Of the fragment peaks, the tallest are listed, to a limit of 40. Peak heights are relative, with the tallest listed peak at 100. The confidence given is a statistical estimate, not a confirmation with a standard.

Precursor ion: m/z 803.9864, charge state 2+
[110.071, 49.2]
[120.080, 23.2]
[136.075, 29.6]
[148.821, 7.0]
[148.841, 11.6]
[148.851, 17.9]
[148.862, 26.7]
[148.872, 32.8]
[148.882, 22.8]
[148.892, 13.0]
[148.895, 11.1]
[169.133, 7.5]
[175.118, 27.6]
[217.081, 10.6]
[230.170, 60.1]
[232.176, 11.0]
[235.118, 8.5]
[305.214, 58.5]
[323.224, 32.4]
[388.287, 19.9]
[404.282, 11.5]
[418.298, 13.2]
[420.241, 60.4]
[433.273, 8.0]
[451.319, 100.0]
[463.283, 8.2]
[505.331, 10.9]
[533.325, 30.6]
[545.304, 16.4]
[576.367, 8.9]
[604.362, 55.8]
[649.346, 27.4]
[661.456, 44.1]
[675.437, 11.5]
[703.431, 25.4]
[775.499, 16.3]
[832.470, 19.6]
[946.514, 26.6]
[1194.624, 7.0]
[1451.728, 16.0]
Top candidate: [+304.2071]-DLAVENPIK[+304.2071] - 99%
Modified residues: a TMTpro tag on the N-terminus and a TMTpro tag on K9 | Chemical formula: C60[13C]14H125N13[15N]4O21 | Backbone bonds with an ion: 7 of 8 | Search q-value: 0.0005 | Protein: Mitochondrial chaperone BCS1 (Bcs1l, Q9CZP5) | Location: 292-300 | Species: Mus musculus
Labelled peaks: 451.32 [y1]; 661.46 [y3]; 775.50 [y4]; 420.24 [b1]; 533.33 [b2]; 604.36 [b3]; 703.43 [b4]; 832.47 [b5]; 946.51 [b6]; 505.33 [a2]; 576.37 [a3]; 675.44 [a4]; 305.21 [whole tag]

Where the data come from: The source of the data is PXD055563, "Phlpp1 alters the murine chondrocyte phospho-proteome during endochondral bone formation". Sample from Mus musculus. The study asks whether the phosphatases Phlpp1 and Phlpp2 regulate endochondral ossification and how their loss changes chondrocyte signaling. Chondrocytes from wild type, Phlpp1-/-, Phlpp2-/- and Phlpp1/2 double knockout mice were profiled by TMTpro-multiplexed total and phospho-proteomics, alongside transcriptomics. Conditions of this sample: material: chondrocytes; extract: total protein (unenriched); fraction: 02. Proteolysis: trypsin. Instrument used: Orbitrap Fusion Lumos.